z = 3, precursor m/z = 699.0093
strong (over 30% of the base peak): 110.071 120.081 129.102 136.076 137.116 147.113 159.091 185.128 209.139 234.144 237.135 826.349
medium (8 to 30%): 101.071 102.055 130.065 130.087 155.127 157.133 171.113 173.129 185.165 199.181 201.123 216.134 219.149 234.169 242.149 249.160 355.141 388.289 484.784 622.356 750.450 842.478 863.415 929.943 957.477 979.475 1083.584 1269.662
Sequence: HVDC(+57.02)QSVWDAFKGAFISK (99%)
Mods: carbamidomethylation on C4
Formula: C95H139N25O27S
Theoretical neutral mass: 2093.9993 Da
Source protein: ADP-ribosyl cyclase/cyclic ADP-ribose hydrolase 1 (CD38, P28907)
Residues whose order the peaks leave open: D3-V7, A10-F11, G13-I16
Peak assignments: immonium Q (101.071), immonium H (110.071), immonium F (120.081), y1-H2O (129.102), y1-NH3 (130.087), y1 (147.113), immonium W (159.091), internal-IS-CO (173.129), internal-IS (201.123), a2 (209.139), y2-H2O (216.134), y2 (234.144), b2 (237.135), b6-H2O²⁺ (355.141), y9²⁺ (484.784), y6 (622.356), y7 (750.450), b7 (826.349), y16²⁺ (929.943), y17²⁺ (979.475), y10 (1083.584), y11 (1269.662)

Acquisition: The biological source of the sample is Homo sapiens. The study characterizes the proteome of organ-confined prostate tumors and adjacent non-malignant prostate tissue from formalin-fixed paraffin-embedded radical prostatectomy specimens. Each sample was spiked with a Super-SILAC reference and fractionated before LC-MS/MS; this part holds a subset of the tumor and non-malignant samples. Experimental condition: material: prostate tissue (FFPE radical prostatectomy); extract: whole cell protein extract, SAX fractionated; method: Super-SILAC spike-in reference, Q Exactive. Enzyme used for proteolysis: trypsin. Fragmentation by HCD.